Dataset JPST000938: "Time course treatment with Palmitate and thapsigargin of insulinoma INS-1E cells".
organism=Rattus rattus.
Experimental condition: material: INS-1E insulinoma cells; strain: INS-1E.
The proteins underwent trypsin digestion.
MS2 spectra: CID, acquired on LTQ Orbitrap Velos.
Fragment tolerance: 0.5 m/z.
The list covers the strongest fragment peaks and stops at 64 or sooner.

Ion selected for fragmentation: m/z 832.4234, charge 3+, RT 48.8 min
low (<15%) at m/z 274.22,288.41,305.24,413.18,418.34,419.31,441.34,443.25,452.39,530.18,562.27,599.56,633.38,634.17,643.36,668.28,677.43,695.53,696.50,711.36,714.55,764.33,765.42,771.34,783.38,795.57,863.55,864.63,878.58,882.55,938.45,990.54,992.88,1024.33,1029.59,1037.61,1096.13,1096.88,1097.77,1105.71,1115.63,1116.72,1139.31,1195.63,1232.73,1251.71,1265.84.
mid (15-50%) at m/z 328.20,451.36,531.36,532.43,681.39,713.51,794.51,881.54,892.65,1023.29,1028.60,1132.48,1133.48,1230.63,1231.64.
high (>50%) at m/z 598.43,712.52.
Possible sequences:
- [iTRAQ8plex]-TC[Carbamidomethyl]DISFSDPDDLLNFK[iTRAQ8plex] [99%]
Calculated monoisotopic mass: 2494.2511 Da | Bonds covered: 9 of 15 | Observed mass: 2494.248 Da | Order not fixed by the main ion series: T1-D3, P9-L13
Peak assignments:
441.34,b5 2+
451.36,y1
452.39,y1 isotope
598.43,y2
599.56,y2 isotope
633.38,y8 2+
681.39,b3
695.53,y3-NH3
712.52,y3
713.51,y3 isotope
794.51,b4
795.57,b4 isotope
863.55,b5-H2O
864.63,b5-H2O isotope
881.54,b5
882.55,b5 isotope
892.65,b13 2+
1023.29,b15 2+
1028.60,b6
1029.59,b6 isotope
1115.63,b7
1116.72,b7 isotope
1230.63,b8
1231.64,b8 isotope
1265.84,y8